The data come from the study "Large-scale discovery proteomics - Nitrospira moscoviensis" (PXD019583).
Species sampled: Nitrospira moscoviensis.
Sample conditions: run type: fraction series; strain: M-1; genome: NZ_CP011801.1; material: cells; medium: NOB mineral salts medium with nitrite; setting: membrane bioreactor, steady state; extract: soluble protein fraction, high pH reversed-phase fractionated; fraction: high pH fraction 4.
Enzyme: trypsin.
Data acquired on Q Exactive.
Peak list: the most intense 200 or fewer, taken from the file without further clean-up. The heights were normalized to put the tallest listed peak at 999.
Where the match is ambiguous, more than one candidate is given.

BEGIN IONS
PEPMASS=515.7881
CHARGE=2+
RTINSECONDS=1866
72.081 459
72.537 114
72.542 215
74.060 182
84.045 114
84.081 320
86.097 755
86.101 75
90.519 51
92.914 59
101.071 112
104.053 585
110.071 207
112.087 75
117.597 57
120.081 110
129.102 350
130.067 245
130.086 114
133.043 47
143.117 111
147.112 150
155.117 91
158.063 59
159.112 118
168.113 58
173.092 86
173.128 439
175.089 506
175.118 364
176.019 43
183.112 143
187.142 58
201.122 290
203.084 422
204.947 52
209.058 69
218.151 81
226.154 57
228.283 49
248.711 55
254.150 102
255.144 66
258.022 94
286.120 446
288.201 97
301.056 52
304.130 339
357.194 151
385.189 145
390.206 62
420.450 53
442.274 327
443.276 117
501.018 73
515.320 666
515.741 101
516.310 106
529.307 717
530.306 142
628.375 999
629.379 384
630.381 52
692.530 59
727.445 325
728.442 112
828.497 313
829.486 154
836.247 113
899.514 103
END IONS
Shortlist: {"MATVVSPVAR": 0.99}
Mods: none
Monoisotopic mass: 1029.5641 Da
Mass error: -2.4 ppm
Matched intensity: 57%
Bonds covered: 6 of 9
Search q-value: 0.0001
Residues whose order the peaks leave open: M1-A2, P7-A9
Assigned peaks: 72.081 -> Imm-V; 74.060 -> Imm-T; 104.053 -> Imm-M; 112.087 -> Imm-R-NH3; 173.092 -> int. AT; 173.128 -> int. TV-CO; 175.089 -> a2; 175.118 -> y1; 183.112 -> int. TV-H2O; 201.122 -> int. TV; 203.084 -> b2; 286.120 -> b3-H2O; 304.130 -> b3; 385.189 -> b4-H2O; 442.274 -> y4; 443.276 -> y4 M+1; 529.307 -> y5; 530.306 -> y5 M+1; 628.375 -> y6; 629.379 -> y6 M+1; 630.381 -> y6 M+2; 727.445 -> y7; 728.442 -> y7 M+1; 828.497 -> y8